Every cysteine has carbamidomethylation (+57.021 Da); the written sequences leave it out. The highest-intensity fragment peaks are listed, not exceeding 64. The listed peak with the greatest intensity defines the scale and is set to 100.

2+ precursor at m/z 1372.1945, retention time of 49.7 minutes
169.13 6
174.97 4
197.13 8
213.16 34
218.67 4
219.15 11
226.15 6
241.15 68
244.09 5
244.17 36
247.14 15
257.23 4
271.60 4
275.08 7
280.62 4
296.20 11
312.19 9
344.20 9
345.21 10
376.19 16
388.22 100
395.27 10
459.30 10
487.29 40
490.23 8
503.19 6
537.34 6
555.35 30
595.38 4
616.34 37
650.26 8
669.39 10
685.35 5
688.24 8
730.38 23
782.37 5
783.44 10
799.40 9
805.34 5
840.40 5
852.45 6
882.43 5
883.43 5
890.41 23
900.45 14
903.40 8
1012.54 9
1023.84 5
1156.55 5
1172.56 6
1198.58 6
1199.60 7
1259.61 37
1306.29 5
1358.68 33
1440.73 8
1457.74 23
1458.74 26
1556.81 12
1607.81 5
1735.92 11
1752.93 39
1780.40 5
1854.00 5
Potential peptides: {"(+26)-TIFVENCTPVVVVSCTQNNPLTPK": "90%"}
Monoisotopic mass: 2742.3721 Da
Mass error: +0.9 ppm
Share of listed intensity explained: 82%
Backbone bonds with an ion: 17 of 23
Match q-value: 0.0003
Precursor neutral mass: 2742.374 Da
Order not shown by the fragments: T1-I2, P9-V10, S14-C15, T16-Q17, P20-L21, P23-K24
Assigned peaks: {"y2": 244.17, "y3": 345.21, "y5": 555.35, "y6": 669.39, "y7": 783.44, "y9": 1012.54, "y11": 1259.61, "y12": 1358.68, "y13": 1457.74, "y14": 1556.81, "y16": 1752.93, "y17": 1854.00, "b2": 241.15, "b3": 388.22, "b4": 487.29, "b5": 616.34, "b6": 730.38, "b7": 890.41, "y2-H2O": 226.15, "y5-H2O": 537.34, "y16-NH3": 1735.92, "a2": 213.16, "a4": 459.30, "PV-CO internal": 169.13, "PV internal": 197.13, "FV-CO internal": 219.15, "EN internal": 244.09, "FV internal": 247.14, "NC internal": 275.08, "PVV internal": 296.20, "PLT internal": 312.19, "FVE internal": 376.19, "PVVV internal": 395.27, "FVEN internal": 490.23, "VENC internal": 503.19, "y13 13C": 1458.74}

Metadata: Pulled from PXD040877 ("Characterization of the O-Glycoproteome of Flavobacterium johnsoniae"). Sample organism: Flavobacterium johnsoniae UW101. Protein cleavage by trypsin. Data were collected on Orbitrap Fusion Lumos.